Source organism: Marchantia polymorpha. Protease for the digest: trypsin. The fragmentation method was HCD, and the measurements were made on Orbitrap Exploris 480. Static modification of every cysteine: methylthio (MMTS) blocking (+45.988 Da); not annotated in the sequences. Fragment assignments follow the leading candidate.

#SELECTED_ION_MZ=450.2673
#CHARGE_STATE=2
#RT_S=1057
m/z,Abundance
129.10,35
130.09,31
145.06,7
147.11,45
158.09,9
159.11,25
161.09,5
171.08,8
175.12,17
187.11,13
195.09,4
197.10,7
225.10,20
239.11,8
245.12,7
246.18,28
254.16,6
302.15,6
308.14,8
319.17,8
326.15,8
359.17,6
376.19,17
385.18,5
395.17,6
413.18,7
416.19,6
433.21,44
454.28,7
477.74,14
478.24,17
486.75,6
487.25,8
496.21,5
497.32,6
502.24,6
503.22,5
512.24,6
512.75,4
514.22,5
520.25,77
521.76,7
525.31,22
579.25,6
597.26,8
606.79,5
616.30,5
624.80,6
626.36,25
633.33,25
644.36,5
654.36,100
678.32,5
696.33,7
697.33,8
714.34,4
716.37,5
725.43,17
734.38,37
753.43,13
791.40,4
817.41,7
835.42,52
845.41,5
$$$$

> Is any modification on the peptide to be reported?
No reportable modification.

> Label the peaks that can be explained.
147.11 y1 +K
246.18 y2 +V
644.36 y6
454.28 b4
525.31 b5 +A
654.36 b6 +E
753.43 b7 +V
129.10 y1-H2O
130.09 y1-NH3
254.16 b5-H2O²⁺
319.17 b6-NH3²⁺
497.32 a5
626.36 a6
725.43 a7

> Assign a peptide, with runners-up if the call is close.
RVPTAEVK
Estimated confidence: 98%